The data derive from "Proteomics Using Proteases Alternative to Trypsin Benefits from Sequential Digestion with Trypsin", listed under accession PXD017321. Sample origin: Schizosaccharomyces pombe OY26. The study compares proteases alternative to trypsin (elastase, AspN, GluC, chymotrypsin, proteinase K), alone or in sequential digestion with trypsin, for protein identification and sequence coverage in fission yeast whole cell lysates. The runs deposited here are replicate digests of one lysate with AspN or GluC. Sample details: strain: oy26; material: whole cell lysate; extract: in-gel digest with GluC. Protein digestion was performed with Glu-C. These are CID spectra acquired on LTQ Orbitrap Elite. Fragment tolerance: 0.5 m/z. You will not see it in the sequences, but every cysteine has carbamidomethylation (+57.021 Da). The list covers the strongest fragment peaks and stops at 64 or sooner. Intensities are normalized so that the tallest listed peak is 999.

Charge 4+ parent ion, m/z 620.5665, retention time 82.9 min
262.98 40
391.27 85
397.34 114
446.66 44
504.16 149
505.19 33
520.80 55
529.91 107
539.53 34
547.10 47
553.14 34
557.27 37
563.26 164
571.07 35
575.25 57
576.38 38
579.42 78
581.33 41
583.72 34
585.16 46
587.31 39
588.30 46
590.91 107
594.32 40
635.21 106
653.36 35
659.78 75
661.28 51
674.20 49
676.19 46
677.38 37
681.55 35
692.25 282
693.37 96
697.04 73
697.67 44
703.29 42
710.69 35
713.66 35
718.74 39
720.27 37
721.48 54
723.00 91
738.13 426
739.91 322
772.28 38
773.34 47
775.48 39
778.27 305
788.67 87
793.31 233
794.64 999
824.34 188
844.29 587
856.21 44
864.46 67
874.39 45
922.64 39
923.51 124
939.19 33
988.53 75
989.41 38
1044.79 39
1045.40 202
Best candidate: AKKIM[Oxidation]DQGGLVSDDIVTGMIKDE
Confidence: very high, 99%
Monoisotopic mass: 2478.2346 Da; Cleavages seen: 12 of 22; Protein match: Adenylate kinase (adk1, P33075); Organism: Schizosaccharomyces pombe; Residues the ladder does not order: A1-M5, Q7-V11, S12-D14
Peaks accounted for:
- 262.98: y2
- 391.27: y3
- 397.34: y7^2
- 446.66: y8^2
- 504.16: y4
- 505.19: y4 iso1
- 529.91: b10^2 or b15^3
- 563.26: b16^3
- 579.42: b11^2
- 588.30: b5
- 635.21: y5
- 692.25: y6
- 693.37: y6 iso1
- 703.29: b6
- 738.13: b14^2
- 739.91: b21^3
- 778.27: b22^3
- 793.31: y7
- 794.64: b15^2
- 844.29: b16^2
- 874.39: y8-18
- 1045.40: b20^2